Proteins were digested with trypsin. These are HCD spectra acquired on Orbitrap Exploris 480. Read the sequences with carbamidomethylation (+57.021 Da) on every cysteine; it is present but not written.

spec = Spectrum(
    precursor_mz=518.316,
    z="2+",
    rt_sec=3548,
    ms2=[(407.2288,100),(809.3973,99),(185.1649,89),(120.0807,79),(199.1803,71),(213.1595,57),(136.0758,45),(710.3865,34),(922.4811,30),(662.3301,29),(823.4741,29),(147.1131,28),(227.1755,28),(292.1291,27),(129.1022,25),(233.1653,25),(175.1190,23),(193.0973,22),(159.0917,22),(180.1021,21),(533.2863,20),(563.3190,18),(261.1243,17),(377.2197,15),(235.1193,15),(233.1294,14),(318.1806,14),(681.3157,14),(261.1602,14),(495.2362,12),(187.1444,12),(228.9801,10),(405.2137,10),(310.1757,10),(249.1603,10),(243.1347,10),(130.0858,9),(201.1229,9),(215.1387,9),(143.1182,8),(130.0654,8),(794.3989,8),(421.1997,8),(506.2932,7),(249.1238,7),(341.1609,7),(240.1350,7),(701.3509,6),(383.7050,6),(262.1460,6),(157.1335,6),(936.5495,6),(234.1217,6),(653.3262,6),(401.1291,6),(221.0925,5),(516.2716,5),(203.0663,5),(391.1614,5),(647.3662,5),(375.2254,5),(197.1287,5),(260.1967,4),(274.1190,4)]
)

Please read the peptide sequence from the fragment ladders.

Precursor: m/z 518.316; charge: 2+; neutral mass: 1034.617 Da.

Reading the y ions from the C-terminus, with water plus a proton (19.018) as the start:
y1 147.1131: +128.0953 = K
y2 310.1757: +163.0626 = Y
y3 407.2288: +97.0531 = P
y4 506.2932: +99.0644 = V
y5 563.3190: +57.0258 = G
y6 710.3865: +147.0675 = F
y7 823.4741: +113.0876 = L/I
y8 936.5495: +113.0754 = L/I
Going from the last y ion to the whole peptide (MH+): 99.08 = V

We match the spectrum to VLLFGVPYK, calculated mass 1034.616 Da. These steps cannot tell L from I.

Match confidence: 99%
Explained peaks: immonium F 120.0807; y1-H2O+ 129.1022; y1-NH3+ 130.0858; immonium Y 136.0758; y1+ 147.1131; a2+ 185.1649; int. VP 197.1287; int. LL-CO 199.1803; b2+ 213.1595; int. LL 227.1755; int. PY-CO 233.1294; int. LF-CO 233.1653; int. PY 261.1243; int. LF 261.1602; y2+ 310.1757; int. LFG 318.1806; y3+ 407.2288; y4+ 506.2932; y5+ 563.3190; y6+ 710.3865; y7+ 823.4741; y8+ 936.5495